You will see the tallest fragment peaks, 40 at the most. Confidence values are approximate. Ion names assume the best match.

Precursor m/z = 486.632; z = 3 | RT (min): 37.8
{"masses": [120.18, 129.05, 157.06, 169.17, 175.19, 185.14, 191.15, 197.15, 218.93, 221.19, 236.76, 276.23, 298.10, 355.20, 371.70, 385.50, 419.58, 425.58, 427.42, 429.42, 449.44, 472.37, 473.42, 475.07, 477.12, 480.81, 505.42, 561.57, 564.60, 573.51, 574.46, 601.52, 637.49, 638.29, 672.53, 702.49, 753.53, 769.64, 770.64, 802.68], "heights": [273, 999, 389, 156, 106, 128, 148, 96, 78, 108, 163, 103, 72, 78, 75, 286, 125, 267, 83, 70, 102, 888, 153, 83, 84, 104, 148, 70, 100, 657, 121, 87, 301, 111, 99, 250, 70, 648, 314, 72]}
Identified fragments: 120.18 imm. F, 175.19 y(1), 185.14 b(2), 236.76 y(4)^2+, 425.58 y(11)^3+, 449.44 y(8)^2+, 472.37 y(4), 473.42 y(4) 13C, 480.81 parent-18^3+, 561.57 b(5), 564.60 y(10)-18^2+, 573.51 y(5) or y(10)^2+, 637.49 y(11)^2+, 672.53 y(6), 769.64 y(7), 770.64 y(7) 13C
Putative peptide: ALKTFKPVTPSLR (0.99)
Mods: none
Theoretical neutral mass: 1456.8766 Da
Explained intensity: 53%
Bond coverage: 6 of 12
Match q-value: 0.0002
From protein: Large ribosomal subunit protein uL2 (rplB, A9W4Q4)
Protein positions: 2-14
Stretches of unproven order: A1-L2, K3-F5, V8-T9, P10-L12

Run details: The sample was obtained from Methylorubrum extorquens PA1. Conditions of this sample: strain: PA1; material: bacterial cells. The protein sample was treated with trypsin for digestion. Acquired on Orbitrap Fusion with HCD. Fragment masses are of low resolution, good to about 0.5 m/z.